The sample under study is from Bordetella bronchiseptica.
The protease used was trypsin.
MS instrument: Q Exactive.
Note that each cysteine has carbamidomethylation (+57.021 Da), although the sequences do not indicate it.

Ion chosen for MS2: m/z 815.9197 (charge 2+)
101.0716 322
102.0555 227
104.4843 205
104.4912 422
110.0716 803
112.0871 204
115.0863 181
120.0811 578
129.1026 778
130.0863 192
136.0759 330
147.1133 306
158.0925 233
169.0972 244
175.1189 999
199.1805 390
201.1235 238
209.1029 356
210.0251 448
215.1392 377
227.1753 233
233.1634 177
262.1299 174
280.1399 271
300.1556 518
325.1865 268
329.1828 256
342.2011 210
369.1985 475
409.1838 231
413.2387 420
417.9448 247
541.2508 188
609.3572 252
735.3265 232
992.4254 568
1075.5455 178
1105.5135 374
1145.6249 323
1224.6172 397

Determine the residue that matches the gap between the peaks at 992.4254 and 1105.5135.
The interval measures 113.0881 and matches leucine or isoleucine (L/I), residue mass 113.0841.

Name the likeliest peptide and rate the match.
- ILDALIEQGHGDGHR (confident, 99%)

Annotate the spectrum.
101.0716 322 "imm(Q)"
102.0555 227 "imm(E)"
104.4843 205 "none"
104.4912 422 "none"
110.0716 803 "imm(H)"
112.0871 204 "imm(R-NH3)"
115.0863 181 "none"
120.0811 578 "none"
129.1026 778 "none"
130.0863 192 "none"
136.0759 330 "none"
147.1133 306 "none"
158.0925 233 "y1-NH3"
169.0972 244 "none"
175.1189 999 "y1"
199.1805 390 "a2"
201.1235 238 "none"
209.1029 356 "none"
210.0251 448 "none"
215.1392 377 "none"
227.1753 233 "b2"
233.1634 177 "none"
262.1299 174 "none"
280.1399 271 "none"
300.1556 518 "int. LDA"
325.1865 268 "none"
329.1828 256 "none"
342.2011 210 "b3"
369.1985 475 "y3"
409.1838 231 "none"
413.2387 420 "b4"
417.9448 247 "none"
541.2508 188 "y5"
609.3572 252 "none"
735.3265 232 "y7"
992.4254 568 "y9"
1075.5455 178 "none"
1105.5135 374 "y10"
1145.6249 323 "none"
1224.6172 397 "none"

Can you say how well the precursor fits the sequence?
A theoretical m/z of 815.9184 puts the error at +1.6 ppm.

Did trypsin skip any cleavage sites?
None were missed.